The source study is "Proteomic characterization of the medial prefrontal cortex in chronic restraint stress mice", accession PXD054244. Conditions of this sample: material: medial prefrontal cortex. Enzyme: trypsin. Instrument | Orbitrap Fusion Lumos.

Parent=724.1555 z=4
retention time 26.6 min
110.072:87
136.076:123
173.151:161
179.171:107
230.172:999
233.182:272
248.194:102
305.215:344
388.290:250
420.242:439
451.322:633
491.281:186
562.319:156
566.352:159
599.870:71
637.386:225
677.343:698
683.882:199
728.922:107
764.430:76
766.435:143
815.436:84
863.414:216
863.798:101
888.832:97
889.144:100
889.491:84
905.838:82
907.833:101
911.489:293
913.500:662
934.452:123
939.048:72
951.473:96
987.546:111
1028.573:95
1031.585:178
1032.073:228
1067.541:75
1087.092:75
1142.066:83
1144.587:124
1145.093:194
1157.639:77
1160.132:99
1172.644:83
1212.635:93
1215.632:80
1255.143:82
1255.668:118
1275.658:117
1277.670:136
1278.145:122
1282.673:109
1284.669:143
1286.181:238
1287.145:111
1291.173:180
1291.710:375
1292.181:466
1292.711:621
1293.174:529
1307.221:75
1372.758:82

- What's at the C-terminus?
  Lysine (K)

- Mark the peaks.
  305.215 → intact tag
420.242 → b1
451.322 → y1
491.281 → b2
562.319 → b3
566.352 → y2
599.870 → y5^2+
637.386 → y3
677.343 → b4
683.882 → b8^2+
728.922 → y7^2+
764.430 → y8^2+
766.435 → y4
863.414 → b6
934.452 → b7
1157.639 → y13-H2O^2+

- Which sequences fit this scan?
  - [TMTpro]-DAADGEAK[TMTpro]AEEK[TMTpro]EADK[TMTpro] [99%]

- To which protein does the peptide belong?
  Brain acid soluble protein 1 (Basp1, Q91XV3), residues 61 to 76.

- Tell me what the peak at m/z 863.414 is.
  m/z 863.414 represents b6, namely the first 6 residues (DAADGE), charge 1+.